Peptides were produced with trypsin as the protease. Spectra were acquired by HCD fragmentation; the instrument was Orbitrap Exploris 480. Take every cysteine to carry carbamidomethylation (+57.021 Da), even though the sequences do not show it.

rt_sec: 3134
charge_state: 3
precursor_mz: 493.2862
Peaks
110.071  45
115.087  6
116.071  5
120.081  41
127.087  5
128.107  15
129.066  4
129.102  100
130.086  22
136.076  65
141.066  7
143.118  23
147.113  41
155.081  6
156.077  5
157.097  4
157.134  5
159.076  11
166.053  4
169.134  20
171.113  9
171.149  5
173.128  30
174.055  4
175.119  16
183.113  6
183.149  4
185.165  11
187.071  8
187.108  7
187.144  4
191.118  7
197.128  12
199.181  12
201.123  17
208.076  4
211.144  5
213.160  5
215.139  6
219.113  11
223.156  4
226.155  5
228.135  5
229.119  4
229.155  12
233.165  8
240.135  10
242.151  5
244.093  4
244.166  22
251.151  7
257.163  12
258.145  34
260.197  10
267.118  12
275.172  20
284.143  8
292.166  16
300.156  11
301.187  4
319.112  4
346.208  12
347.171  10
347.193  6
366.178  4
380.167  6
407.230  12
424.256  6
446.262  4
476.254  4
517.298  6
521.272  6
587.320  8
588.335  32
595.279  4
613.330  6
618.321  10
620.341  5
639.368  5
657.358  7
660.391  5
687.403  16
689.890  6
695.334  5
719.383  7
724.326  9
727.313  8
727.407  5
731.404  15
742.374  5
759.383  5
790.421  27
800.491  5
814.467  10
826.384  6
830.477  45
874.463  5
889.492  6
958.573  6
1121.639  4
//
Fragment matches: y(1) +K at 147.113 | y(2) +P at 244.166 | y(3) +Y at 407.230 | y(4) +N at 521.272 | y(5) +V at 620.341 | y(7) +PL at 830.477 | y(8) +K at 958.573 | y(9) +Y at 1121.639 | y(11)^2+ +GV at 639.368 | y(12)^2+ +T at 689.890 | b(2) +VT at 201.123 | b(3) +G at 258.145 | y(1)-H2O at 129.102 | y(1)-NH3 at 130.086 | y(2)-H2O at 226.155 | b(2)-H2O at 183.113 | b(3)-H2O at 240.135 | b(7)-H2O at 727.407 | a(2) at 173.128 | int PLVN at 424.256 | int PLVNY at 587.320 | immonium Y at 136.076
Candidate: VTGVYKPLVNYPK
Confidence in the match: 99%
Chemical formula: C71H112N16O18; Calculated mass: 1476.8341 Da; Intensity explained: 39%; Precursor neutral mass: 1476.837 Da; Termini: one end was not made by the enzyme